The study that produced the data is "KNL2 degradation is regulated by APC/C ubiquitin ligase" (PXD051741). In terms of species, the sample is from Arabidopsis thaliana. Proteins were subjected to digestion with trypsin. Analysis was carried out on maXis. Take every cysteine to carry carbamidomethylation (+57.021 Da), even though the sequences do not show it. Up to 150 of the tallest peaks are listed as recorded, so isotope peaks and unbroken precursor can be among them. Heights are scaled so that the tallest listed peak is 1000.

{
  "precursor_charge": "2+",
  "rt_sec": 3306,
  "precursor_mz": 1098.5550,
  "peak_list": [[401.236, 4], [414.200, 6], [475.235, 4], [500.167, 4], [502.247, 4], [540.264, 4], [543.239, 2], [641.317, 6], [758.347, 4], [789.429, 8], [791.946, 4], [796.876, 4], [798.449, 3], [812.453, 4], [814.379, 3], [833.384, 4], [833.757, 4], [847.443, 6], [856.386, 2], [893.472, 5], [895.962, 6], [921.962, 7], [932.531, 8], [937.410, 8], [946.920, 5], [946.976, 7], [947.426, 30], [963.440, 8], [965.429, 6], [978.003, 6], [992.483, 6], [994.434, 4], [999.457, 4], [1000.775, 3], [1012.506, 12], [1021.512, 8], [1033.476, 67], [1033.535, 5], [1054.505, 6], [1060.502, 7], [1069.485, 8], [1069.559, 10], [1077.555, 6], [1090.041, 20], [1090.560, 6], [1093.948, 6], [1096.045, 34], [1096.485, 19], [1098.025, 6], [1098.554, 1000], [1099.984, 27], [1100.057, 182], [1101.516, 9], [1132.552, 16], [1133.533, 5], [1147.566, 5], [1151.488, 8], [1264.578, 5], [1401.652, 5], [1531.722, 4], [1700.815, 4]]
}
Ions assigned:
y7: 963.44
y9: 1151.49
y10: 1264.58
y11: 1401.65
y16 2+: 992.48
b8: 932.53
precursor-NH3 2+: 1090.04
precursor 2+: 1098.55
Possible sequences:
1. VLLLNNQHLGMVMQWEDR: 0.90
PTMs: none
Molecular formula: C96H154N28O27S2
Theoretical neutral mass: 2195.0980 Da
Share of listed intensity explained: 63%
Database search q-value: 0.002
Measured neutral mass: 2195.095 Da